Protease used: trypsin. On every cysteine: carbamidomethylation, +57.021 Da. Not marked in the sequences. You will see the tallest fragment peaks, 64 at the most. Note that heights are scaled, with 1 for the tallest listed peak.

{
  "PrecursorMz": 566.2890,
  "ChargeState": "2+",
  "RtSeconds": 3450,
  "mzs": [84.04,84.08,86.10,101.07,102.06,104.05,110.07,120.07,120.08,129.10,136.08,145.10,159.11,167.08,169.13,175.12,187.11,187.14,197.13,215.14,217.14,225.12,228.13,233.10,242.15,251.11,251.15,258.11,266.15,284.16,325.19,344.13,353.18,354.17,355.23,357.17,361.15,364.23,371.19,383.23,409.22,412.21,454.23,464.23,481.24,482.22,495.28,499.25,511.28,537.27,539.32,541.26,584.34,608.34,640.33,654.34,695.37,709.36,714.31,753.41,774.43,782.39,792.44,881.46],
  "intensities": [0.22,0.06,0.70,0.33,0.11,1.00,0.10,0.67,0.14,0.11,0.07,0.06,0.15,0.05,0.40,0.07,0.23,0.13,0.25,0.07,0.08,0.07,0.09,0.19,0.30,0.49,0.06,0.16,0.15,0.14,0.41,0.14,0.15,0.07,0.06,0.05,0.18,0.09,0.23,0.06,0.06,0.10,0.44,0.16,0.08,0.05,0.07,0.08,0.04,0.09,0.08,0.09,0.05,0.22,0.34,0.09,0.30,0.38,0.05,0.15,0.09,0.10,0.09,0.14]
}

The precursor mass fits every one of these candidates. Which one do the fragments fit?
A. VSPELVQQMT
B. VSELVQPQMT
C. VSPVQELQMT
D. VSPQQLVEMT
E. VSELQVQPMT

C, that is, VSPVQELQMT. The matched b and y ions number 6 for A, 5 for B, 9 for C, 6 for D and 4 for E.

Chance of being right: 0.99
Marked peaks: 84.04: imm E-H2O, 86.10: imm L/I, 101.07: imm Q, 102.06: y1-H2O, 104.05: imm M, 120.07: y1, 159.11: a2, 169.13: internal PV-CO, 187.11: b2, 197.13: internal PV, 228.13: internal VQ, 233.10: y2-H2O, 242.15: internal LQ, 251.11: y2, 258.11: internal QE, 266.15: b3-H2O, 284.16: b3, 325.19: internal PVQ, 353.18: internal QEL-H2O, 355.23: a4, 357.17: internal VQE, 361.15: y3-H2O, 371.19: internal QEL, 383.23: b4, 454.23: internal PVQE, 499.25: internal QELQ, 511.28: b5, 640.33: b6, 695.37: internal PVQELQ, 753.41: b7, 881.46: b8